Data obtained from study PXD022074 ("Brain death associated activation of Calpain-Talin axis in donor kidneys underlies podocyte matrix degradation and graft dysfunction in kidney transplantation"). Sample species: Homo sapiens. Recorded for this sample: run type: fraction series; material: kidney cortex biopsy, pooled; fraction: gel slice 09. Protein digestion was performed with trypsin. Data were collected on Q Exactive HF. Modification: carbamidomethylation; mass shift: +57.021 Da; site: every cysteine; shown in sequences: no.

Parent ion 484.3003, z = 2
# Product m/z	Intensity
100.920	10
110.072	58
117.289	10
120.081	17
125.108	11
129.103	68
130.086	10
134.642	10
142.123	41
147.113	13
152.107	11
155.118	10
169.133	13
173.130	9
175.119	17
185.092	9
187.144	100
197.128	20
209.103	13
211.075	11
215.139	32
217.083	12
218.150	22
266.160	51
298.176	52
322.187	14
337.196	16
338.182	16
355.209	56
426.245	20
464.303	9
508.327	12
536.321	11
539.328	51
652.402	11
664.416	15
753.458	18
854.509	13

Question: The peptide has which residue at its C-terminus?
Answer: Alanine [A].

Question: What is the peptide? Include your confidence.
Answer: LTTLLAHKA
Confidence: 99%
Could also be: none

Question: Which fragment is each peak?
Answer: 110.07 Imm-H | 187.14 a2 | 197.13 b2-H2O | 209.10 int. AH | 215.14 b2 | 218.15 y2 | 266.16 int. HK | 298.18 b3-H2O | 322.19 int. LAH | 337.20 y3-H2O | 338.18 y3-NH3 | 355.21 y3 | 426.25 y4 | 539.33 y5 | 753.46 y7 | 854.51 y8

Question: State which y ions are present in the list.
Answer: y2, y3, y4, y5, y7 and y8.